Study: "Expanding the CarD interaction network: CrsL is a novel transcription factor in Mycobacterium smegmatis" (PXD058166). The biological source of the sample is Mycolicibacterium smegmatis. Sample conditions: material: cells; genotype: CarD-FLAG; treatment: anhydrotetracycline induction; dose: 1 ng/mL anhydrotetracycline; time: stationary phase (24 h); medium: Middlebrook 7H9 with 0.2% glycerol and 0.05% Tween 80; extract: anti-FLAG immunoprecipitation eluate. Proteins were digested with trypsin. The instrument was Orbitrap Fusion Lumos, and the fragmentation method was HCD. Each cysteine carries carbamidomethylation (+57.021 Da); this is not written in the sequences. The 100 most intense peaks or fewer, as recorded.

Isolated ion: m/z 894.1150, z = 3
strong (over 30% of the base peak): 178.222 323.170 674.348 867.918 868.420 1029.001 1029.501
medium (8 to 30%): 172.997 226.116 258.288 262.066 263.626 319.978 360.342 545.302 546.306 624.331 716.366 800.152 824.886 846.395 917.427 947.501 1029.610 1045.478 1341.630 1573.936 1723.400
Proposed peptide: ISTPPQPPQPPQAPAQQAGDEPATTR (confidence 90%)
Modifications: none
Elemental formula: C115H182N34O40
Error: -0.8 ppm
Share of listed intensity explained: 68%
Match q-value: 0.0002
Source protein: Trehalose monomycolate exporter MmpL3 (mmpL3, A0QP27)
Location: 817-842
Organism: Mycolicibacterium smegmatis
Observed mass: 2679.323 Da
Order taken from the database: I1-Q6, P7-Q9, P10-A13, P14-Q16, G19-D20, P22-R26
Matched peaks: 1029.00 [y20++], 867.92 [y17++], 323.17 [internal PPQ], 868.42 [y17++ M+1], 1029.50 [y20++ M+1], 674.35 [y6], 917.43 [y9], 624.33 [b6], 545.30 [y5], 846.40 [y8], 1341.63 [y13], 1045.48 [y10], 226.12 [internal PQ], 546.31 [y5 M+1]